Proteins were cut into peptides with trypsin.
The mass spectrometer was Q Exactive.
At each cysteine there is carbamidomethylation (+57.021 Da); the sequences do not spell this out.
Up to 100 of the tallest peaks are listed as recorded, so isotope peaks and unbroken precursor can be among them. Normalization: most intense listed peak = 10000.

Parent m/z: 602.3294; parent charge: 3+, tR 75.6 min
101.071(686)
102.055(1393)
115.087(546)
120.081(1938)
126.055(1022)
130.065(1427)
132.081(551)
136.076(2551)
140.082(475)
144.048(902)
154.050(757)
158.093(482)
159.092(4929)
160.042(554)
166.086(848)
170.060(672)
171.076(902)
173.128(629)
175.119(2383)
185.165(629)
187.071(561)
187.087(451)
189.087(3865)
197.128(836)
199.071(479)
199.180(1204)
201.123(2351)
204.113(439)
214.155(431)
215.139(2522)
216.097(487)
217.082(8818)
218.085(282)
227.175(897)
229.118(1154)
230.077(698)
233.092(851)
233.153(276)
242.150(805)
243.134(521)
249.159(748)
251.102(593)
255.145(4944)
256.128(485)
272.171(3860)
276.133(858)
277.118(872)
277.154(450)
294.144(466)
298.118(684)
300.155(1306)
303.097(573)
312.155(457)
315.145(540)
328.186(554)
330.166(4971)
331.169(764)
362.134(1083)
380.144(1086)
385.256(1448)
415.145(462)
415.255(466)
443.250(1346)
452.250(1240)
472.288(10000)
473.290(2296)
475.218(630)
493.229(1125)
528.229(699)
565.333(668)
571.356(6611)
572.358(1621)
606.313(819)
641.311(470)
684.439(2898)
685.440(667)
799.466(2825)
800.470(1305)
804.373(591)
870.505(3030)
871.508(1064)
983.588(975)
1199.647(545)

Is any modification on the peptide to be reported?
No, nothing to report.

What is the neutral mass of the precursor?
That works out to 1803.966 Da: (m/z − 1.00728) × 3.

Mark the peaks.
y1 at 175.119, y2 at 272.171, y3 at 385.256, y4 at 472.288, y5 at 571.356, y6 at 684.439, y7 at 799.466, y8 at 870.505, y9 at 983.588, b2 at 217.082, b3 at 330.166, b4 at 443.250, b5 at 606.313, y1-NH3 at 158.093, y2-NH3 at 255.145, b2-H2O at 199.071, b3-H2O at 312.155, b7-H2O at 804.373, a2 at 189.087, a4 at 415.255, int SI-CO at 173.128, int AD at 187.071, int II-CO at 199.180, int SI at 201.123, int EI-CO at 215.139, int II at 227.175, int DL at 229.118, int YS-H2O at 233.092, int EI at 243.134, int IY-CO at 249.159, int YS at 251.102, int IY at 277.154, int IAD at 300.155, int DLV at 328.186, int YSE-H2O at 362.134, int YSE at 380.144, int IYSE at 493.229, immonium E at 102.055, immonium Y at 136.076, b2 isotope at 218.085, b3 isotope at 331.169, y4 isotope at 473.290, y5 isotope at 572.358, y6 isotope at 685.440, y7 isotope at 800.470, y8 isotope at 871.508

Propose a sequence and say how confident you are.
SEIIYSEIADLVSIPR
Confidence: 99%
Other contenders: -